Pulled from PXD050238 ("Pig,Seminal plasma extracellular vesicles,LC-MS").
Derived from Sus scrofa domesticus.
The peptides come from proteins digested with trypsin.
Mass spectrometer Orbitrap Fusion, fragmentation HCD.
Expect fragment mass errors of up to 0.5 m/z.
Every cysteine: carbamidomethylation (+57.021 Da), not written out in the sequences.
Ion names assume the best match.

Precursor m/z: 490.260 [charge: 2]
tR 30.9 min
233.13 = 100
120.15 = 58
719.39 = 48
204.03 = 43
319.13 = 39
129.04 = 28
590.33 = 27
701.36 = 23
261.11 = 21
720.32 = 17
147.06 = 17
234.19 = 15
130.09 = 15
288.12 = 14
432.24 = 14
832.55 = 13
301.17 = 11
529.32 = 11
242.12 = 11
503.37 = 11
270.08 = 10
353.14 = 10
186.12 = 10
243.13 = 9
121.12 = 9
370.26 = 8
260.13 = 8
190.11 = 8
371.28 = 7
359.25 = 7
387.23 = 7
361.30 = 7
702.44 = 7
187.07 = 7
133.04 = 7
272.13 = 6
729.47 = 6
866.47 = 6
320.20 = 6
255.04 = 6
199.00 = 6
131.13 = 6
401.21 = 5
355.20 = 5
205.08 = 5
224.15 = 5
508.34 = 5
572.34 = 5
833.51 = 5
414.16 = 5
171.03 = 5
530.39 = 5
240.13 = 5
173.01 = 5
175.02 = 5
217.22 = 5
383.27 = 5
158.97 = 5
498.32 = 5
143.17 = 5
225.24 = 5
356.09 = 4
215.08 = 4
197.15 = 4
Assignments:
147.06 → y1 +K
204.03 → y2 +G
319.13 → y3 +N(deam)
432.24 → y4 +L
503.37 → y5 +A
590.33 → y6 +S
719.39 → y7 +E
832.55 → y8 +L
261.11 → b2 +FL
129.04 → y1-H2O
186.12 → y2-H2O
301.17 → y3-H2O
572.34 → y6-H2O
701.36 → y7-H2O
233.13 → a2
702.44 → y7-H2O isotope
720.32 → y7 isotope
Proposed peptide: FLESALN(deam)GK
How sure: 99%
Mods: deamidation on N7 | Elemental formula: C44H70N10O15 | Theoretical neutral mass: 978.5022 Da | Explained intensity: 54% | Cleavages seen: 8 of 8